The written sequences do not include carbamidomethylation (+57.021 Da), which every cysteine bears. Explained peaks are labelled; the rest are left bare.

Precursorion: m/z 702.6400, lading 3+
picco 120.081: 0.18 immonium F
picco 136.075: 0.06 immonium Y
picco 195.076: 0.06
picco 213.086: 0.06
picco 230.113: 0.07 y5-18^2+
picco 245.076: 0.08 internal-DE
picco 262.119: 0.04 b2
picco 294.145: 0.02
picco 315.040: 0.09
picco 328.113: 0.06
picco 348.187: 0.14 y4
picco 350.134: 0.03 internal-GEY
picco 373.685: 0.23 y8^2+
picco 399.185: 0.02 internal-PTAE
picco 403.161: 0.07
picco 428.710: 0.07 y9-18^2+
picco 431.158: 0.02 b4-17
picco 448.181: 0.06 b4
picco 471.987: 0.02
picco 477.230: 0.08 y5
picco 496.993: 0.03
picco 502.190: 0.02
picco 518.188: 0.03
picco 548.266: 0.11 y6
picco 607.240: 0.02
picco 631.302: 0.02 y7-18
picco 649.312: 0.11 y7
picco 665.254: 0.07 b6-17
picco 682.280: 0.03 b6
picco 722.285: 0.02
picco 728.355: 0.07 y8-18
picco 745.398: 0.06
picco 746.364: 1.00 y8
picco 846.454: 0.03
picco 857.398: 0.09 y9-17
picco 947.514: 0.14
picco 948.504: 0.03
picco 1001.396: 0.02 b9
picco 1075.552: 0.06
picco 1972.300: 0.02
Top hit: FNGEYAGFDETQPTAESGGK via the M+1 peak, 90%
Modified residues: none
Backbone bonds with an ion: 9 of 19
Protein: Phosphoserine phosphatase (PSPH, P78330)
Protein positions: 139-158
Protein's organism: Homo sapiens
Neutral mass: 2104.898 Da (M+1 peak)

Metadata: The sample derives from Homo sapiens. The technique used to fragment the peptides was HCD.